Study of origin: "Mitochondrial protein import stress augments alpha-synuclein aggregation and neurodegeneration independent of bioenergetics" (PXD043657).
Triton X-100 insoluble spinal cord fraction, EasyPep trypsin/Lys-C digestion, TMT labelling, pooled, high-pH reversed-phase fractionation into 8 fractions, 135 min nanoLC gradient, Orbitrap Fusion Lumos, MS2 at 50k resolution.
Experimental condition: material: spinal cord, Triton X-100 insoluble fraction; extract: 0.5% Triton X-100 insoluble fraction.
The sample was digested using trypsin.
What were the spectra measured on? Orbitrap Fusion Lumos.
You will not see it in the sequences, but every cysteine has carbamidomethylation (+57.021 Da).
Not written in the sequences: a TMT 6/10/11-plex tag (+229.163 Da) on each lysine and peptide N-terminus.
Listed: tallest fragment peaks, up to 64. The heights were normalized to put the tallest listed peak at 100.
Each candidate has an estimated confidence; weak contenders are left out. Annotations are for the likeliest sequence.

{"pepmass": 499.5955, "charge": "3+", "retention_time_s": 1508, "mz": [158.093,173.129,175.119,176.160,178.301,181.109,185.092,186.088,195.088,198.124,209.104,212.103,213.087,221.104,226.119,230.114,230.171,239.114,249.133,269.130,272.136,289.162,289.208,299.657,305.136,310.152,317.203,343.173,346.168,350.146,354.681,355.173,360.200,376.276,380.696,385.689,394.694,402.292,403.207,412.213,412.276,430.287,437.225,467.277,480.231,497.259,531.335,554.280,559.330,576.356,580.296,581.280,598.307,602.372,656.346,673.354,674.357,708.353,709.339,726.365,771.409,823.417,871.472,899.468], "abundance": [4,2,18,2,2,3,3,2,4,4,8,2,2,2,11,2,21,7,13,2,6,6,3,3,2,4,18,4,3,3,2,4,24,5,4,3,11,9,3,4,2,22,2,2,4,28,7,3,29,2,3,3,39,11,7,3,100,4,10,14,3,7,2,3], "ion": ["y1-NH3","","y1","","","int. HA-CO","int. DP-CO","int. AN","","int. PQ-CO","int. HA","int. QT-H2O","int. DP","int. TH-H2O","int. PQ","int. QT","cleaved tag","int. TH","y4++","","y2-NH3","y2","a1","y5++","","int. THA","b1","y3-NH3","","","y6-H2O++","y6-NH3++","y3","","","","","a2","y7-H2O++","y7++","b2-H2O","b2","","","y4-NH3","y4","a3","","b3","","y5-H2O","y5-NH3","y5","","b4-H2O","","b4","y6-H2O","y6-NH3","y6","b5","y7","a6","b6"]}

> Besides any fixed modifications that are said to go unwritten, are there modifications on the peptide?
Nope.

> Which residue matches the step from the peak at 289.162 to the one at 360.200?
Observed 71.038, residue mass 71.037, matched to alanine (A).

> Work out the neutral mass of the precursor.
1495.765 Da, calculated as (m/z − 1.00728) × 3.

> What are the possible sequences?
1. SLEDPQTHANR 99%

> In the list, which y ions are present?
y1, y2, y3, y4, y5, y6 and y7.